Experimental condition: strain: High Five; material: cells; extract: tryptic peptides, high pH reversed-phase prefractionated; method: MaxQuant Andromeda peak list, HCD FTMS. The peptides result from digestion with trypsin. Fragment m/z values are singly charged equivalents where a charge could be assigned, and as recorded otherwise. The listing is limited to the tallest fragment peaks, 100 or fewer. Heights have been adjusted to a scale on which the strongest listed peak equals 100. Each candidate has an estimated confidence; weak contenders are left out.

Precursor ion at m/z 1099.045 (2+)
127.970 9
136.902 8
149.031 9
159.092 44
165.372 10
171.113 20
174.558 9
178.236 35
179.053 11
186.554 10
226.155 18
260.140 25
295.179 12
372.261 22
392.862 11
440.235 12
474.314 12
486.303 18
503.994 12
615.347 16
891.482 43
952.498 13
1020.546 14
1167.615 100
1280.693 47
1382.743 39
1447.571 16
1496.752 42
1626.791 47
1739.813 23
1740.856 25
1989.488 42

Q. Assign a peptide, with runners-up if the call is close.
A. GITWNEDTLFEYLENPKK
How sure: 99%

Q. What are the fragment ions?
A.
159.092 imm W
171.113 b2
226.155 PK internal
372.261 y3
440.235 b4-H2O
486.303 y4
615.347 y5
891.482 y7
1020.546 y8
1167.615 y9
1280.693 y10
1496.752 y12

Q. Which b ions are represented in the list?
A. b2.

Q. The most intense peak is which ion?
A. At m/z 1167.615: y9, corresponding to the last 9 residues (FEYLENPKK), charge 1+.

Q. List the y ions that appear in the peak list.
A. y3, y4, y5, y7, y8, y9, y10 and y12.